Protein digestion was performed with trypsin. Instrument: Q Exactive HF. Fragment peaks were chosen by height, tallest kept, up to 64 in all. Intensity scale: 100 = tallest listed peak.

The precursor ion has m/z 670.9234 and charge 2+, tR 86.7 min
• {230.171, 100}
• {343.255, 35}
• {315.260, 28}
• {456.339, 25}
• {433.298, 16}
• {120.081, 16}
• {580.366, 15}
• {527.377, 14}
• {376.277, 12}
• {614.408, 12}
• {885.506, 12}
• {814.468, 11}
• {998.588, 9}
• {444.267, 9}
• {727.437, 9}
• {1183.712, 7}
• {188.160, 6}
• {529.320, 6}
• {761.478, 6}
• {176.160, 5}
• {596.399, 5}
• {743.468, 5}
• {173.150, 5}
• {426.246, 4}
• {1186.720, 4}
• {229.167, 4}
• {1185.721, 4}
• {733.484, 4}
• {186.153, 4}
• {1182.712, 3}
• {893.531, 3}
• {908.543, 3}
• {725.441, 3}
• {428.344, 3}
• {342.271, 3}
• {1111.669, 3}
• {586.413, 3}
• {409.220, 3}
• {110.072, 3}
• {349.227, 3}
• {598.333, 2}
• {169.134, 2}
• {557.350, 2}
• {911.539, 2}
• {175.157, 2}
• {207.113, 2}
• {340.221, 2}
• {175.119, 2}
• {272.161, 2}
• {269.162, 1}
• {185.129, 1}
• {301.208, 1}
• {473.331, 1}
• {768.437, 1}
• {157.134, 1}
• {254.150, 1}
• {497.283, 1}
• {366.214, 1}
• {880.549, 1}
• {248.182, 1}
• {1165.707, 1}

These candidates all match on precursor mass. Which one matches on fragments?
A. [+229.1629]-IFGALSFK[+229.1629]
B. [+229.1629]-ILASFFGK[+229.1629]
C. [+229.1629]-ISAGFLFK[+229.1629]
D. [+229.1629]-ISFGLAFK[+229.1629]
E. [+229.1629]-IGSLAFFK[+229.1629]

Option B. Matched b and y ion counts: 3 for A, 13 for B, 4 for C, 4 for D and 3 for E.

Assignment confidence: almost certain
Fragment matches: immonium F at 120.081; internal LA-CO at 157.134; internal LA at 185.129; cleaved tag at 230.171; internal LAS-H2O at 254.150; internal LAS at 272.161; a1+ at 315.260; b1+ at 343.255; y1+ at 376.277; a2+ at 428.344; y2+ at 433.298; b2+ at 456.339; b3+ at 527.377; y3+ at 580.366; a4+ at 586.413; b4-H2O+ at 596.399; b4+ at 614.408; y4+ at 727.437; a5+ at 733.484; b5-H2O+ at 743.468; b5+ at 761.478; y5+ at 814.468; a6+ at 880.549; y6+ at 885.506; b6+ at 908.543; y7+ at 998.588